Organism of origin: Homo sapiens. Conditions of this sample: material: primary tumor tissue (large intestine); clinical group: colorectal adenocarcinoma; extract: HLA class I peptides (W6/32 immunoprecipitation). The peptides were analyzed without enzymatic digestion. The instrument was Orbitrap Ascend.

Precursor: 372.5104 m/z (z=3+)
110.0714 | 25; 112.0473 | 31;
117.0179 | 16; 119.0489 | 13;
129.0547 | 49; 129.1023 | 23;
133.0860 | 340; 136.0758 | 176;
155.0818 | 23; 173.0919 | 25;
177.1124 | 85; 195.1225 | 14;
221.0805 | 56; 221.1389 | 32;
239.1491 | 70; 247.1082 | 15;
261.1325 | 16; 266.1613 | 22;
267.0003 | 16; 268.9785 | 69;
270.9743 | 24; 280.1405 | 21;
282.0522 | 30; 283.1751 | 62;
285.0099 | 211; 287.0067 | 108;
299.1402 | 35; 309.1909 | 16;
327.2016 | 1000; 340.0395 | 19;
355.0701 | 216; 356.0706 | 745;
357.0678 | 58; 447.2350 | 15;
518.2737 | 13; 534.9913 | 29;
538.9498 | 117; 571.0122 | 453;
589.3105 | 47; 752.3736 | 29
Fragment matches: y(3) at 447.24 | y(4) at 518.27 | y(5) at 589.31 | y(6) at 752.37 | a(2) at 173.09 | H immonium at 110.07 | Y immonium at 136.08
Peptide candidates:
1) AEYYAAHKY: 90%
Calculated mass: 1114.5084 Da; Mass error: +0.9 ppm; Share of listed intensity explained: 8%; Bonds covered: 4 of 8; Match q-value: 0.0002; Protein's organism: Homo sapiens; Measured neutral mass: 1114.509 Da